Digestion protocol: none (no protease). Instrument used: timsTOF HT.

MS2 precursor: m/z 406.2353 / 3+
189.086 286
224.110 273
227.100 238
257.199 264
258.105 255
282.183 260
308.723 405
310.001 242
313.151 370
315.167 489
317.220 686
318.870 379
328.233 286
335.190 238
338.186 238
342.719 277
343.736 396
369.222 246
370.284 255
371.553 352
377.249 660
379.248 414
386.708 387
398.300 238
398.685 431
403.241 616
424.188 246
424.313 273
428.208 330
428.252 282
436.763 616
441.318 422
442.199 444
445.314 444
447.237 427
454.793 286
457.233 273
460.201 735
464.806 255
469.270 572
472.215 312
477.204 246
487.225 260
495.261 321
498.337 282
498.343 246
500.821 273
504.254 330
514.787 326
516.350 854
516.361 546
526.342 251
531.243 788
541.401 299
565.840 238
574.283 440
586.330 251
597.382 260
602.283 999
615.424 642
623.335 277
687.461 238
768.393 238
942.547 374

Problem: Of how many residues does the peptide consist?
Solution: It contains 12 residues.

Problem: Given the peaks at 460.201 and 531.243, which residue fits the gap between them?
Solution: Difference 71.042, in line with alanine (A) (residue mass 71.037).

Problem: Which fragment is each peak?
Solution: a2 = 189.086, int(KDA) = 315.167, y3 = 317.220, int(AKK) = 328.233, y7++ = 343.736, int(KKL) = 370.284, y8++ = 379.248, y9-NH3++ = 428.252, y9++ = 436.763, int(AKKL) = 441.318, b4-H2O = 442.199, y4 = 445.314, b4 = 460.201, y10++ = 500.821, b10++ = 514.787, y5 = 516.350, b5 = 531.243, a6 = 574.283, b6 = 602.283, y6 = 615.424

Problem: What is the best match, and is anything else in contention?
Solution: SEKDAAVAKKLG 99%